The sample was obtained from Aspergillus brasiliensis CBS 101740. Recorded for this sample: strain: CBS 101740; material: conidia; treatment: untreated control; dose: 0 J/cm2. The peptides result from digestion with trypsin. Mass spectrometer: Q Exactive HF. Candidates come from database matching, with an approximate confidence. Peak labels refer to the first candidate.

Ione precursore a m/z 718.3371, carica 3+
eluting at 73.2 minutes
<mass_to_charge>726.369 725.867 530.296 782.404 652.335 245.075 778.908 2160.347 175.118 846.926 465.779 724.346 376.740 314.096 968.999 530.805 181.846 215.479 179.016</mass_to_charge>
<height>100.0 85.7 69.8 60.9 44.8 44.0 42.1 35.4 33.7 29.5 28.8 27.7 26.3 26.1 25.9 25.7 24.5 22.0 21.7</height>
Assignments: 175.12 [y1] | 465.78 [y7^2] | 530.30 [y8^2] | 652.34 [y10^2] | 725.87 [y11^2] | 782.40 [y12^2] | 846.93 [y13^2] | 314.10 [b3-H2O] | 245.08 [int. DE] | 726.37 [y11^2 iso1]
Peptide: ESDEELFEDEPIEFIRR (prob. 90%)
PTMs: none
Elemental formula: C94H141N23O35
Calculated monoisotopic mass: 2151.9960 Da
Precursor mass error: -3.0 ppm
Bonds covered: 7 of 16
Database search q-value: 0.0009
Protein match: Importin N-terminal domain-containing protein (ASPBRDRAFT_132044, A0A1L9UC04)
Species: Aspergillus brasiliensis
Measured neutral mass: 2151.989 Da
Order not shown by the fragments: E1-E4, E8-D9, P11-R16